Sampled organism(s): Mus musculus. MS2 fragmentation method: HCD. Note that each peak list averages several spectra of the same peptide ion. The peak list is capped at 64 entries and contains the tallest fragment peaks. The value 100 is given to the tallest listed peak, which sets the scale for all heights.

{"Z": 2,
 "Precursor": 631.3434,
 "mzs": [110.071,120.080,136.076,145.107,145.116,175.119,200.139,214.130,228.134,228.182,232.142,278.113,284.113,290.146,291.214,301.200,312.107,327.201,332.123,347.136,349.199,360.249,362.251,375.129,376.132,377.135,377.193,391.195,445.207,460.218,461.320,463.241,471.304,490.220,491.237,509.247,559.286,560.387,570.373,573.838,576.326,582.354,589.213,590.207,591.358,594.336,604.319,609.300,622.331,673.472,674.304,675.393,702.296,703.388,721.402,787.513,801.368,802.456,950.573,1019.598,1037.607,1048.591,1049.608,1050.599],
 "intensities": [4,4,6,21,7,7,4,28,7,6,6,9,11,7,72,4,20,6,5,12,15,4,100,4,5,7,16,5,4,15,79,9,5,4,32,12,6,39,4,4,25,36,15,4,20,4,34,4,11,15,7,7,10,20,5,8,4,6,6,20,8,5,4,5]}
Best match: (+144.10)-S(+79.97)YNLVVAK(+144.10), probability 99%
Modified residues: an iTRAQ 4-plex tag on the N-terminus, phosphorylation on S1 and an iTRAQ 4-plex tag on K8
Molecular formula: C49[13C]6H93N12[15N]2O17P
Bond coverage: 7 of 7
Protein: Band 4.1-like protein 2 (Epb41l2, O70318)
Location: 86-93
Order not fixed by the main ion series: none
Fragment matches: y1+ 291.214, y2+ 362.251, y3+ 461.320, y4+ 560.387, y5+ 673.472, y6+ 787.513, y7+ 950.573, b1+ 312.107, b3+ 589.213, b4+ 702.296, b5+ 801.368, b2-H3PO4+ 377.193, b3-H3PO4+ 491.237, b4-H3PO4+ 604.319, b5-H3PO4+ 703.388, b6-H3PO4+ 802.456, a1+ 284.113, a4+ 674.304, parent-H3PO4++ 582.354, parent-H2O++ 622.331, internal NL-CO 200.139, internal NL 228.134, internal YN 278.113, internal NLV 327.201, internal YNL 391.195, immonium Y 136.076, intact tag 145.107, b3+ isotope 590.207